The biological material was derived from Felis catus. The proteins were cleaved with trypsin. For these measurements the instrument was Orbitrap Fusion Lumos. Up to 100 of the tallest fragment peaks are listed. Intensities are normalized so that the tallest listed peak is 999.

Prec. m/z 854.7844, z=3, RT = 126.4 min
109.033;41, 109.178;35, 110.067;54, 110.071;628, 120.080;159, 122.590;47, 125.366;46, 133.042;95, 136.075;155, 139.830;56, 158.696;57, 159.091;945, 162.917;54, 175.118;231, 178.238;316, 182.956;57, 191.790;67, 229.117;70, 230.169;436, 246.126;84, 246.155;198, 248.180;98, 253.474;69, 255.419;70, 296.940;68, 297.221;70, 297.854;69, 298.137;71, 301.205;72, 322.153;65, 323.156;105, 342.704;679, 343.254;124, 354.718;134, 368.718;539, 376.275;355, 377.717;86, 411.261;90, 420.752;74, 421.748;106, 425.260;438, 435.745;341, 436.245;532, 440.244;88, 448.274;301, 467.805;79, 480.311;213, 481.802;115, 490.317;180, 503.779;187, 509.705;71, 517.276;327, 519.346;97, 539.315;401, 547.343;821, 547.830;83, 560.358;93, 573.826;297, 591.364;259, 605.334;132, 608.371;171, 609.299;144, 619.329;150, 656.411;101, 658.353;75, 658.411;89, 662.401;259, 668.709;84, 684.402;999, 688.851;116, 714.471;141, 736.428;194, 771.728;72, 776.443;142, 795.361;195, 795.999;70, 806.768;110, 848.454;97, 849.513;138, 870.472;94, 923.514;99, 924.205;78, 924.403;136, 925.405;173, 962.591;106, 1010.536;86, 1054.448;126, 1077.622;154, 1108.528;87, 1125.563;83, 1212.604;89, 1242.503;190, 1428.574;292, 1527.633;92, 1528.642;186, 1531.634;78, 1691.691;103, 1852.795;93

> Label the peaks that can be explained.
y1	376.275
y2	490.317
y3	591.364
y4	662.401
y5	776.443
y6	923.514
y7	1010.536
y8	1125.563
y9	1212.604
b1	343.254
b2	480.311
b3	608.371
b4	736.428
b4 2+	368.718
b5	849.513
b5 2+	425.260
b6	962.591
b6 2+	481.802
b7	1077.622
b7 2+	539.315
b8 2+	619.329
immonium H	110.071
immonium F	120.080
immonium C(cam)	133.042
whole tag	230.169

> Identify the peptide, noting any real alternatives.
[TMT6plex]-LHQQLLDC[Carbamidomethyl]LSDSFNATNK[TMT6plex] 99%
Probably mixed in: [TMT6plex]-AFVHWYVGEGMEEGEFSEAR, 3+, precursor 853.73. Ions: y1 175.118, y2 246.155, b2 448.274, b3 547.343, y5 609.299, b4 684.402, y7 795.361, y8 924.403